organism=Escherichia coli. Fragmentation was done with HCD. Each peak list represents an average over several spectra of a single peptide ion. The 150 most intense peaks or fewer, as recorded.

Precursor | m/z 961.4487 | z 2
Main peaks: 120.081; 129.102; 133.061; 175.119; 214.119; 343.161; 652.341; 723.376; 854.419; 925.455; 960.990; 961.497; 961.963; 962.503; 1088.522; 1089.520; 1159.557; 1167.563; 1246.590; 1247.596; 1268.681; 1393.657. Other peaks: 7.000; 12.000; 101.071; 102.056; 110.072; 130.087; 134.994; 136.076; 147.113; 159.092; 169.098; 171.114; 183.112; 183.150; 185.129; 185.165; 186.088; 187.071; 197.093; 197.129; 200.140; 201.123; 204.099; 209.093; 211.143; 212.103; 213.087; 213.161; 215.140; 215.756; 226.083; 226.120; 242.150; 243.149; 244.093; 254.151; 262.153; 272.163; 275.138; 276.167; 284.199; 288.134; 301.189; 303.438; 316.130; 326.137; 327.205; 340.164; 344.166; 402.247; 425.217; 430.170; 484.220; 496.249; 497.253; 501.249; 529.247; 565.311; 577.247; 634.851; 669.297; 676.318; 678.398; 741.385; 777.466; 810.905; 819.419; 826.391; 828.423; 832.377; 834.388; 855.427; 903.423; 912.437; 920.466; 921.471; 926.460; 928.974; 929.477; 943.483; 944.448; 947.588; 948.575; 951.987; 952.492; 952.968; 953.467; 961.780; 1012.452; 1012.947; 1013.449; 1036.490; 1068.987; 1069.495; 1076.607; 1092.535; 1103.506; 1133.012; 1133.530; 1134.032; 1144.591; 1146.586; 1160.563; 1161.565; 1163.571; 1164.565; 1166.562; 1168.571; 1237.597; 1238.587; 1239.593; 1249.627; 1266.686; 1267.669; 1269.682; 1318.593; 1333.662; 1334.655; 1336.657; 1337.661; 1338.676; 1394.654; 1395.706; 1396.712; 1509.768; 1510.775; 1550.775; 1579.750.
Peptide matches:
1. VNEWFSAYAMAGVAYSR (0.99)
Modifications: none | Elemental formula: C88H124N22O25S | Bond coverage: 14 of 16 | Order not shown by the fragments: V1-N2, G12-V13
Fragment annotation:
* 102.06 = imm E
* 120.08 = imm F
* 136.08 = imm Y
* 159.09 = imm W
* 171.11 = int. VA
* 175.12 = y1
* 197.09 = b2-17
* 214.12 = b2
* 226.08 = int. NE-18
* 244.09 = int. NE
* 262.15 = y2
* 288.13 = int. EW-28
* 316.13 = int. EW
* 326.14 = b3-17
* 343.16 = b3
* 344.17 = b3 isotope
* 425.22 = y3
* 430.17 = int. NEW
* 496.25 = y4
* 497.25 = y4 isotope
* 501.25 = a4
* 529.25 = b4
* 577.25 = int. NEWF
* 652.34 = y6
* 676.32 = b5
* 723.38 = y7
* 834.39 = b7
* 854.42 = y8
* 855.43 = y8 isotope
* 925.46 = y9
* 926.46 = y9 isotope
* 1088.52 = y10
* 1089.52 = y10 isotope
* 1159.56 = y11
* 1160.56 = y11 isotope
* 1161.57 = y11 2nd isotope
* 1246.59 = y12
* 1247.60 = y12 isotope
* 1393.66 = y13
* 1394.65 = y13 isotope
* 1579.75 = y14